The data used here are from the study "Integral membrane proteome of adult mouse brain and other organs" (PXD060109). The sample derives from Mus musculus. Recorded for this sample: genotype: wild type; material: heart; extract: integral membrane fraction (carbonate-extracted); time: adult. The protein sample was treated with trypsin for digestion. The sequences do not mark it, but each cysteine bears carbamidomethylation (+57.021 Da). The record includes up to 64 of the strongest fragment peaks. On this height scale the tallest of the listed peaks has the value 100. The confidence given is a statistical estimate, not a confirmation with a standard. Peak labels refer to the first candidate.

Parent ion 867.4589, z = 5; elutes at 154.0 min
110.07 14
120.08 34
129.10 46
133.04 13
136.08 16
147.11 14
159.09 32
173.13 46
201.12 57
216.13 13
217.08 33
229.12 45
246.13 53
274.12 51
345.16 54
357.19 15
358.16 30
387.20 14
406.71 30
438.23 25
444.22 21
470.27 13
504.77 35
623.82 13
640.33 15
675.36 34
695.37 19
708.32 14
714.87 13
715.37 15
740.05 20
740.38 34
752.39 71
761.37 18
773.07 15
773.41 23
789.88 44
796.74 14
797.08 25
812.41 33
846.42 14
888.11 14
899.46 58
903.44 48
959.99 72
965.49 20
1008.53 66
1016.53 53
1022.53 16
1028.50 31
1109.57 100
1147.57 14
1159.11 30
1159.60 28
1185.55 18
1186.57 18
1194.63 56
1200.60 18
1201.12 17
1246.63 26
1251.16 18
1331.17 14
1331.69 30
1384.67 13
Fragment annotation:
* 675.36 = y6
* 812.41 = y7
* 406.71 = y7^2
* 1008.53 = y9
* 504.77 = y9^2
* 1384.67 = y12
* 761.37 = y13^2
* 789.88 = y14^2
* 846.42 = y15^2
* 903.44 = y16^2
* 959.99 = y17^2
* 640.33 = y17^3
* 1016.53 = y18^2
* 1109.57 = y19^2
* 740.05 = y19^3
* 1159.11 = y20^2
* 773.07 = y20^3
* 1194.63 = y21^2
* 796.74 = y21^3
* 1251.16 = y22^2
* 1331.17 = y23^2
* 229.12 = b2
* 358.16 = b3
* 1147.57 = b10
* 1246.63 = b11
* 623.82 = b11^2
* 714.87 = b13-18^2
* 715.37 = b13-17^2
* 201.12 = a2
* 216.13 = internal SK
* 246.13 = internal IC-28
* 274.12 = internal IC
* 345.16 = internal CIA
* 357.19 = internal AVW
* 387.20 = internal LIC
* 444.22 = internal CIAV
* 470.27 = internal IAVW
* 110.07 = H immonium
* 120.08 = F immonium
* 133.04 = C(cam) immonium
* 159.09 = W immonium
* 740.38 = y19^3 M+1
* 773.41 = y20^3 M+1
* 1331.69 = y23^2 M+1
Best hit: LDEFGEQLSKVISLICIAVWIINIGHFNDPVHGGSWIR
Confidence: firm
Formula: C200H306N52O54S | Monoisotopic mass: 4332.2518 Da | Error: +1.5 ppm | Share of listed intensity explained: 71% | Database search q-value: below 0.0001 | Taxon: Mus musculus | Order not fixed by the main ion series: L1-D2, F4-K10, I12-I15, F27-D29, P30-V31, G33-R38